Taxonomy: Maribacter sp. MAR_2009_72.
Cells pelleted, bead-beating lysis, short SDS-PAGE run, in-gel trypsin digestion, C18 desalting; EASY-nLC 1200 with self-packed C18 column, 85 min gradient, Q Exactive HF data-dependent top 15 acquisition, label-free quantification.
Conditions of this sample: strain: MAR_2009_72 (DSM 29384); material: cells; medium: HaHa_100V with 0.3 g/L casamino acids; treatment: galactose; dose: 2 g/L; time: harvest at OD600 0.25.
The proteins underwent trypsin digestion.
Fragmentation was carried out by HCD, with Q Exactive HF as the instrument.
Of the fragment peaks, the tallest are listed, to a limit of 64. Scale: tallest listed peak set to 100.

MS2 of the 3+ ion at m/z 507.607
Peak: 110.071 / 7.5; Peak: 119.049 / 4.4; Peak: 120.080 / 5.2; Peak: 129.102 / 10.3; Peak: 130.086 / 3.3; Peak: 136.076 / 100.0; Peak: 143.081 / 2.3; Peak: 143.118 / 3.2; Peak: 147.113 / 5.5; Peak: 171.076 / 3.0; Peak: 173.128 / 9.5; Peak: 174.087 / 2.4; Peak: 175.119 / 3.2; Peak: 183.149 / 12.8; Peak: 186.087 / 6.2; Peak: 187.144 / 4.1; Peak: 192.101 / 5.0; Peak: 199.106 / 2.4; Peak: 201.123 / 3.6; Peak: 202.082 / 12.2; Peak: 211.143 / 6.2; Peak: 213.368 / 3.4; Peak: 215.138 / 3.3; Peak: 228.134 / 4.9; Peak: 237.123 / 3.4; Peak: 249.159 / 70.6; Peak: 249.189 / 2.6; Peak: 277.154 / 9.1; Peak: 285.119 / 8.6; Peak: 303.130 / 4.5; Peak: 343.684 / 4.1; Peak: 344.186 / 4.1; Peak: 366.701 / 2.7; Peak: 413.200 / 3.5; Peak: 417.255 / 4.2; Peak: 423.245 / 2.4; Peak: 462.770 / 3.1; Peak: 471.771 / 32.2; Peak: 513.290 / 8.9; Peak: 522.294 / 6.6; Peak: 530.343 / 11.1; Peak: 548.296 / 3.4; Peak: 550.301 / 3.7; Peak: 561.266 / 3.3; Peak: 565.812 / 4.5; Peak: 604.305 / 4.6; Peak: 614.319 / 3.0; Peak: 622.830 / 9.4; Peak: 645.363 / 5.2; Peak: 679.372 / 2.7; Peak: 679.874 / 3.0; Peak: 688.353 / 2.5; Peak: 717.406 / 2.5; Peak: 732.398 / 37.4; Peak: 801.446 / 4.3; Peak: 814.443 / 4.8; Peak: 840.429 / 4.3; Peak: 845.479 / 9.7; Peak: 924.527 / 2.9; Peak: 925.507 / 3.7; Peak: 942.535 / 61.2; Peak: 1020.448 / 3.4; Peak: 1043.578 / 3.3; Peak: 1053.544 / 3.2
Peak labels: 129.102 = y1-H2O; 130.086 = y1-NH3; 136.076 = immonium Y; 147.113 = y1; 173.128 = int IS-CO; 174.087 = int NS-CO; 183.149 = int PI-CO; 199.106 = int TP; 201.123 = int IS; 202.082 = int NS; 211.143 = int PI; 228.134 = int IN; 249.159 = a2; 277.154 = b2; 285.119 = int NST-H2O; 303.130 = int NST; 366.701 = y6^2+; 413.200 = int PISD; 417.255 = y3; 423.245 = y7^2+; 462.770 = y8-H2O^2+; 471.771 = y8^2+; 513.290 = y9-H2O^2+; 522.294 = y9^2+; 530.343 = y4; 561.266 = b5-H2O; 565.812 = y10^2+; 614.319 = y11-NH3^2+; 622.830 = y11^2+; 645.363 = y5; 679.372 = y12^2+; 679.874 = y12^2+ 13C; 732.398 = y6; 845.479 = y7; 924.527 = y8-H2O; 925.507 = y8-NH3; 942.535 = y8; 1043.578 = y9
Candidate peptides:
- YINSTPISDINRK 99%
PTMs: none
Monoisotopic mass: 1519.7995 Da
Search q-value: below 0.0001
Measured neutral mass: 1519.799 Da